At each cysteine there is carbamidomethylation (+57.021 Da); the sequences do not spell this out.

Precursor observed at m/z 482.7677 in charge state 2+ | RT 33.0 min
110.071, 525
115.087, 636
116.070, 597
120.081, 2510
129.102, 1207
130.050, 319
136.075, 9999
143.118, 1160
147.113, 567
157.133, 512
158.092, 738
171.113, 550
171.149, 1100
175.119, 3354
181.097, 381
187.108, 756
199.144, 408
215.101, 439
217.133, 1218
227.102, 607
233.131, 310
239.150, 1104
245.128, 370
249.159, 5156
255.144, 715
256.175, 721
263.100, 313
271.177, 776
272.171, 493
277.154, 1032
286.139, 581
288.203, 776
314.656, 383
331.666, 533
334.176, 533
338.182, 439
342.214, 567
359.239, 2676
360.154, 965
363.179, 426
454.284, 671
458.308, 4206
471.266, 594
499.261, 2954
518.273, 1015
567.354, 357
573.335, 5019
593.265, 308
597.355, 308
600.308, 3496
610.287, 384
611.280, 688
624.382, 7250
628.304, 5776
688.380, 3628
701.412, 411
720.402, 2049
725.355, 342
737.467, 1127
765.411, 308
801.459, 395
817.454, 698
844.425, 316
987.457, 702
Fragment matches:
136.075	Y immonium
158.092	y1-NH3
175.119	y1
249.159	a2
255.144	y2-NH3
272.171	y2
277.154	b2
334.176	b3
518.273	y4
624.382	y6-CH4SO
688.380	y6
737.467	y7-CH4SO
801.459	y7
Assignment: YLGLVM(+15.99)PR
How sure: 98%
Elemental formula: C44H73N11O11S; Monoisotopic mass: 963.5212 Da; Mass error: -0.3 ppm; Matched intensity: 40%; Bond coverage: 6 of 7; Stretches of unproven order: V5-M6

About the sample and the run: Enzyme used for proteolysis: trypsin. Instrument: Q Exactive (fragmentation by HCD).